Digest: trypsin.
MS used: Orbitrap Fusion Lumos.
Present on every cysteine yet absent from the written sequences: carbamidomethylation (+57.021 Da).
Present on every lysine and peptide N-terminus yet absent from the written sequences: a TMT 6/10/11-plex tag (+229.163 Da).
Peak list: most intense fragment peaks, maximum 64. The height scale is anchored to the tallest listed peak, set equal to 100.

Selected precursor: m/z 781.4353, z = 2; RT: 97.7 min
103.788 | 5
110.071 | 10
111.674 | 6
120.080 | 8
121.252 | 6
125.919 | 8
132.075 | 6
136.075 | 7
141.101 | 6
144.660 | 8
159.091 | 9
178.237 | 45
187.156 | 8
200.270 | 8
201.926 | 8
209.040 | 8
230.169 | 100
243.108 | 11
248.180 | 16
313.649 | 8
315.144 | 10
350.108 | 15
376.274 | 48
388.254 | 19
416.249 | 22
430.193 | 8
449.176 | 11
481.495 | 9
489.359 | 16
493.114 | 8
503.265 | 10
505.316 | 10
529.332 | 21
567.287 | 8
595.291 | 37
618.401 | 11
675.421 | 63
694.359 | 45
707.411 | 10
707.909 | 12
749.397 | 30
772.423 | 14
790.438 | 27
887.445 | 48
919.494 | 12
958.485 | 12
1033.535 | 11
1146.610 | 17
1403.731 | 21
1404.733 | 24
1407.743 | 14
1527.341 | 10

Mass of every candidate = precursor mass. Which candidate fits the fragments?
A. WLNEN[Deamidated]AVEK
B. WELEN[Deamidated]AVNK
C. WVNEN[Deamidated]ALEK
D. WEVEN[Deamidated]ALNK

WLNEN[Deamidated]AVEK (A). b and y ion matches: 11 for A, 3 for B, 5 for C and 3 for D.

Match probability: 0.99
Ion assignments: [(230.169, "intact tag"), (675.421, "y4+"), (376.274, "y1+"), (887.445, "b5+"), (416.249, "b1+"), (529.332, "b2+"), (388.254, "a1+"), (1146.610, "y8+"), (772.423, "b4+"), (919.494, "y6+"), (958.485, "b6+"), (1033.535, "y7+"), (505.316, "y2+"), (159.091, "immonium W")]